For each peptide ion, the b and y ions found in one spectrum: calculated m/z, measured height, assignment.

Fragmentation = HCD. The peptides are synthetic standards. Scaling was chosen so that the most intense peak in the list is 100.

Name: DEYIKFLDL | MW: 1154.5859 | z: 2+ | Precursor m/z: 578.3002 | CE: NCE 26
(245.077,100) "b2"
(911.524,92) "y7"
(635.376,66) "y5"
(748.460,62) "y6"
(1024.499,51) "b8"
(247.129,46) "y2"
(408.140,45) "b3"
(132.102,32) "y1"
(909.472,31) "b7"
(796.388,17) "b6"
(521.224,14) "b4"
(456.265,13) "y7^2"
(507.281,7) "y4"
(512.753,4) "b8^2"
(649.319,4) "b5"
(360.213,2) "y3"

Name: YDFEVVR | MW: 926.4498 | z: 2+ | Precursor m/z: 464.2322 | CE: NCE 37
(649.367,100) "y5"
(764.394,69) "y6"
(175.119,54) "y1"
(373.256,48) "y3"
(502.298,44) "y4"
(279.098,21) "b2"
(274.187,15) "y2"

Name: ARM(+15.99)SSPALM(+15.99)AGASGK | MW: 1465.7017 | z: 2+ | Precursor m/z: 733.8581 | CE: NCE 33
(291.166,100) "y3"
(204.134,64) "y2"
(490.262,50) "y6"
(419.225,47) "y5"
(830.419,47) "b8"
(147.113,31) "y1"
(717.335,31) "b7"
(362.203,30) "y4"
(489.231,30) "b9^2"
(918.471,25) "y10"
(549.245,24) "b5"
(553.260,23) "b11^2"
(977.454,22) "b9"
(637.297,21) "y7"
(1176.550,21) "b12"
(415.713,18) "b8^2"
(524.749,13) "b10^2"
(1005.503,11) "y11"
(750.381,10) "y8"
(1105.513,10) "b11"
(228.146,9) "b2"
(1263.582,8) "b13"
(632.295,6) "b13^2"
(1092.535,6) "y12"
(1320.604,6) "b14"
(462.213,3) "b4"
(588.779,3) "b12^2"
(503.255,2) "y11^2"
(620.289,2) "y13^2"
(1239.571,2) "y13"